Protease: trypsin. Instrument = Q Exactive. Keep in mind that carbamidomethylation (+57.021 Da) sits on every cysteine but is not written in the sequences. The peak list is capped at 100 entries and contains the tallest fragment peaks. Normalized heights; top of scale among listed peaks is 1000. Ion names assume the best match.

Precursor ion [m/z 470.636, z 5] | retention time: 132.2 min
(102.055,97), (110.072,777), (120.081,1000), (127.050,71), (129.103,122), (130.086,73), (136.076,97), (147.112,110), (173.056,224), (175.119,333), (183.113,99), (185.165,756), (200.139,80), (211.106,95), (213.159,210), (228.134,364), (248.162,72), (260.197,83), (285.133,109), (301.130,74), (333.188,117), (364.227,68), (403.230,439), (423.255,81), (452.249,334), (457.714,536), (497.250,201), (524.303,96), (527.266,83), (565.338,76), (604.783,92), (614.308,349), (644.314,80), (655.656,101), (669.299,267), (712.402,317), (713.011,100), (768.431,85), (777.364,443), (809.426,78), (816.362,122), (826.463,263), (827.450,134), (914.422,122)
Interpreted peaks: imm(F) = 120.081 | imm(H) = 110.072 | a2 = 185.165 | y8^2+ = 457.714 | y7 = 777.364 | y1 = 175.119 | int. GD = 173.056 | b2 = 213.159 | y8 = 914.422 | y3 = 333.188 | int. FH = 285.133 | y17^3+ = 655.656 | y19^3+ = 713.011 | imm(Y) = 136.076 | y10^2+ = 604.783 | y5 = 527.266 | int. HY = 301.130
Putative IDs:
#1 LVGDARPGDFLFFHYSGHGTR (90%)
Elemental formula: C108H153N31O29; Share of listed intensity explained: 55%; Backbone bonds with an ion: 8 of 20; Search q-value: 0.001